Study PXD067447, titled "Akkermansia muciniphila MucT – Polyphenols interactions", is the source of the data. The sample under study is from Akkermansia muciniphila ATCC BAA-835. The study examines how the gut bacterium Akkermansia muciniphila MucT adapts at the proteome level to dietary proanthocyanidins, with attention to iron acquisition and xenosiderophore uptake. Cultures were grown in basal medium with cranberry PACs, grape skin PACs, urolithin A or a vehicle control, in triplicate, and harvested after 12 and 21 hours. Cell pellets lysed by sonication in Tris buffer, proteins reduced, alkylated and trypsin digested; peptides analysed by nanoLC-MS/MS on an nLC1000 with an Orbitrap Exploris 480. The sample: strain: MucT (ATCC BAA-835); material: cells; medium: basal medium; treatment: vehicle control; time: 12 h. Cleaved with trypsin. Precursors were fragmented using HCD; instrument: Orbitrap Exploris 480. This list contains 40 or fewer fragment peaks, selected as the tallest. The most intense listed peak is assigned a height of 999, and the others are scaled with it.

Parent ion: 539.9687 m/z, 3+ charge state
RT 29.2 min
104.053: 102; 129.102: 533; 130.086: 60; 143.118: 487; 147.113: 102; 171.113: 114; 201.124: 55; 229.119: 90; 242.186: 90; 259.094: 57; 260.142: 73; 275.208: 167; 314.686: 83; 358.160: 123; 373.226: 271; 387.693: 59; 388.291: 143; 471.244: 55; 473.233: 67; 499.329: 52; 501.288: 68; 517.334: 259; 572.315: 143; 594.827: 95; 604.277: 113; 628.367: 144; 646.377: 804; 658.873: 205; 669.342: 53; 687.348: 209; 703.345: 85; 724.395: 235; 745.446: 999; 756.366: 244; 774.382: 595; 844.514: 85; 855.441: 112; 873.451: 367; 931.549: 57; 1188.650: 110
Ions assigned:
- 147.11: y1 +K
- 275.21: y2 +K
- 388.29: y3 +L
- 517.33: y4 +E
- 646.38: y5 +E
- 745.45: y6 +V
- 373.23: y6++
- 844.51: y7 +V
- 931.55: y8 +S
- 1188.65: y11 +AAD
- 594.83: y11++
- 658.87: y12++ +K
- 724.40: y13++ +M
- 171.11: b2 +GI
- 501.29: b5 +MKA
- 687.35: b7 +AD
- 774.38: b8 +S
- 387.69: b8++
- 873.45: b9 +V
- 129.10: y1-H2O
- 130.09: y1-NH3
- 499.33: y4-H2O
- 628.37: y5-H2O
- 314.69: y5-H2O++
- 669.34: b7-H2O
- 756.37: b8-H2O
- 855.44: b9-H2O
- 143.12: a2
- 201.12: internal VE-CO
- 229.12: internal VE
- 242.19: internal LK
- 259.09: internal EE
- 260.14: internal MK
- 358.16: internal VEE
- 471.24: internal VEEL
- 104.05: imm. M
Best candidate: GIMKAADSVVEELKK (high, 99%)
Elemental formula: C70H124N18O23S
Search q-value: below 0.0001
From protein: Chaperonin GroEL (groEL, B2UKV8)
Species: Akkermansia muciniphila
Order taken from the database: G1-I2, A6-D7